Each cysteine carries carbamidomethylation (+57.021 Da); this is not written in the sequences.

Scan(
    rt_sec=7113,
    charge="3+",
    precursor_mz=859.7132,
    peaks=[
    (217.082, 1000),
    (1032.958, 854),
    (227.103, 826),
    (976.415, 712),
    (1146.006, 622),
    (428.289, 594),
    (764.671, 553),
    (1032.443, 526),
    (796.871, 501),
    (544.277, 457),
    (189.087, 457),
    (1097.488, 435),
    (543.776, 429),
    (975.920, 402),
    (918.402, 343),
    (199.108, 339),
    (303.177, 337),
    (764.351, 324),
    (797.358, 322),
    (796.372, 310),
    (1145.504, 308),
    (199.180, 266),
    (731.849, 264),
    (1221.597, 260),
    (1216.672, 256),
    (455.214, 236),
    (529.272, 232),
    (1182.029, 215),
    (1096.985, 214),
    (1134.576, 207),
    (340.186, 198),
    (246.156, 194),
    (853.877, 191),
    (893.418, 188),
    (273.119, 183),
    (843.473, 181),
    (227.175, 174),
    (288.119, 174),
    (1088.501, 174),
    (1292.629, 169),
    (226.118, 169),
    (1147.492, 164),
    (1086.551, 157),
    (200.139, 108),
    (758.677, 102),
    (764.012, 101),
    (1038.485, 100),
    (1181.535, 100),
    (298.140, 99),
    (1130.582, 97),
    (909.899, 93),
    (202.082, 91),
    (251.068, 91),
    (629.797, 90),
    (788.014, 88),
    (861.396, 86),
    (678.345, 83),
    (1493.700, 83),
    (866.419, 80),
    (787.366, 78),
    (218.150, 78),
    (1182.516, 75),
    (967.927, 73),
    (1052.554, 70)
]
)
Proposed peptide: SEAPELDEDEGFGDWSQRPEQR
Confidence in the match: 0.99
Other candidates: -
Calculated monoisotopic mass: 2576.1052 Da
Error: +4.9 ppm
Bond coverage: 13 of 21
Protein match: Lymphocyte-specific protein 1 (LSP1, P33241)
Position in protein: 70-91
Species: Homo sapiens
Observed mass: 2576.118 Da
Order not fixed by the main ion series: S1-E2, G11-F12, G13-D14, W15-R18, P19-E20, Q21-R22
Ions assigned: 303.177 y2+ +QR; 529.272 y4+ +PE; 1086.551 y8+; 543.776 y8++; 629.797 y10++ +GD; 731.849 y12++ +GF; 796.372 y13++ +E; 853.877 y14++ +D; 918.402 y15++ +E; 975.920 y16++ +D; 1032.443 y17++ +L; 1096.985 y18++ +E; 1145.504 y19++ +P; 217.082 b2+ +SE; 288.119 b3+ +A; 787.366 y13-H2O++; 909.899 y15-NH3++; 189.087 a2+; 298.140 internal-EAP; 340.186 internal-PEL; 455.214 internal-PELD; 544.277 y8++ iso1; 796.871 y13++ iso1; 976.415 y16++ iso1; 1097.488 y18++ iso1; 1146.006 y19++ iso1

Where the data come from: Species of origin: Homo sapiens. Conditions of this sample: material: colon mucosa biopsy; clinical group: rheumatoid arthritis, gastrointestinal healthy; method: label-free LC-MS/MS, Q Exactive Plus, positive DDA. Fragmentation by HCD.